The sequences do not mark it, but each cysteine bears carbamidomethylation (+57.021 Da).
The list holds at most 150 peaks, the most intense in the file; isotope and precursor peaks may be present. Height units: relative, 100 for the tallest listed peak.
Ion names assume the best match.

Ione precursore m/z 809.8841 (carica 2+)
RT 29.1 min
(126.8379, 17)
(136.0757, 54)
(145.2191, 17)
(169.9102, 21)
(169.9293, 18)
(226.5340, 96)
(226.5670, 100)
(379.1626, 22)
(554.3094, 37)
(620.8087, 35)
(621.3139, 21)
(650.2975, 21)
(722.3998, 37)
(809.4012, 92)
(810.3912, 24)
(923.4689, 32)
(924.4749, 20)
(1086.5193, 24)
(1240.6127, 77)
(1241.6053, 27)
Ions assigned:
y5 554.3094
y7 722.3998
y10 923.4689
y11 1086.5193
y13 1240.6127
y13 2+ 620.8087
b4 379.1626
imm(Y) 136.0757
y13 2+ 13C 621.3139
y10 13C 924.4749
y13 13C 1241.6053
ID: GAYSPGYGGSPAPGPQR, probability 90%
Modified residues: none | Elemental formula: C71H103N21O23 | Calculated mass: 1617.7536 Da | Explained intensity: 49% | Cleavages seen: 5 of 16 | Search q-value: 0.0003 | Precursor neutral mass: 1617.754 Da

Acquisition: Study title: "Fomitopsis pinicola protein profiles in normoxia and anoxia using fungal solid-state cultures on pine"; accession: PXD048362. This sample is of Fomitopsis pinicola origin. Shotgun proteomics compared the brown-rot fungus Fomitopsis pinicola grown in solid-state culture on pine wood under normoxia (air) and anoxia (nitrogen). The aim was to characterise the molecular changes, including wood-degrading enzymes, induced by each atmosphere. Protease for the digest: trypsin. The data come from Orbitrap Exploris 480.